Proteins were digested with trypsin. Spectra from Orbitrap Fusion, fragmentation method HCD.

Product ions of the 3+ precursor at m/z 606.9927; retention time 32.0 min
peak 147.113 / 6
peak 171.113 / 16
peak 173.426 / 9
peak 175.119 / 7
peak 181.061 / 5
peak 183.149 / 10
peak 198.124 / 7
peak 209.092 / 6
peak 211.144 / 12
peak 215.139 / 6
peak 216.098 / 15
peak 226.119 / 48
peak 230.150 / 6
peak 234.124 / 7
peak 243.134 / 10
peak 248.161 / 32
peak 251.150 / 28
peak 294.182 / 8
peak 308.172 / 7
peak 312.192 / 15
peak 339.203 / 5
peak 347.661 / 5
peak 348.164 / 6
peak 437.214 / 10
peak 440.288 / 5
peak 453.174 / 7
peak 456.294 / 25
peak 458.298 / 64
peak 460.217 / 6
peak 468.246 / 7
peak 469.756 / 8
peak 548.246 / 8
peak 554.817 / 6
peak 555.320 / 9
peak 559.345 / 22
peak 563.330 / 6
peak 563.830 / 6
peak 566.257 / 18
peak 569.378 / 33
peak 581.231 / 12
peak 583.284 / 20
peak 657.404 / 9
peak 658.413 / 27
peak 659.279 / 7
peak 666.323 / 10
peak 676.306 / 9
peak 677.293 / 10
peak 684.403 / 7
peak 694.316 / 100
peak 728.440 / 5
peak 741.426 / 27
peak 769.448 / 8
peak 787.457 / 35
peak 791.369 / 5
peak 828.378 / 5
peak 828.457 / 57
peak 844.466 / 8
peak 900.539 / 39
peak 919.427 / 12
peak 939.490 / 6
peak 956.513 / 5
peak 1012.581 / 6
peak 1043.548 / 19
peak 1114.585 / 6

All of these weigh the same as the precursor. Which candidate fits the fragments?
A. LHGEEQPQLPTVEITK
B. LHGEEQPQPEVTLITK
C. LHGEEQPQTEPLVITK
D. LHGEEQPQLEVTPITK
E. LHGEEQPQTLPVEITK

Candidate D: LHGEEQPQLEVTPITK. Matched b and y ions by option: 14 for A, 13 for B, 13 for C, 17 for D and 13 for E.

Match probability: 0.99
Peak assignments:
mz,ion
694.316,b_6
458.298,y_4
226.119,QP internal
900.539,y_8
787.457,y_7
248.161,y_2
251.150,b_2
658.413,y_6
559.345,y_5
566.257,b_5
312.192,TPI internal
919.427,b_8
211.144,PI internal
437.214,b_4
183.149,PI-CO internal
677.293,b_6-NH3
666.323,a_6
243.134,LE internal
676.306,b_6-H2O
548.246,b_5-H2O
769.448,y_7-H2O
294.182,TPI-H2O internal
468.246,PQLE internal
198.124,QP-CO internal
453.174,HGEE internal
308.172,b_3
230.150,y_2-H2O
563.830,y_10^2+i
563.330,y_10^2
215.139,IT internal
554.817,y_10-NH3^2
460.217,b_8^2
147.113,y_1
791.369,b_7
440.288,y_4-H2O
347.661,b_6^2
339.203,PQL internal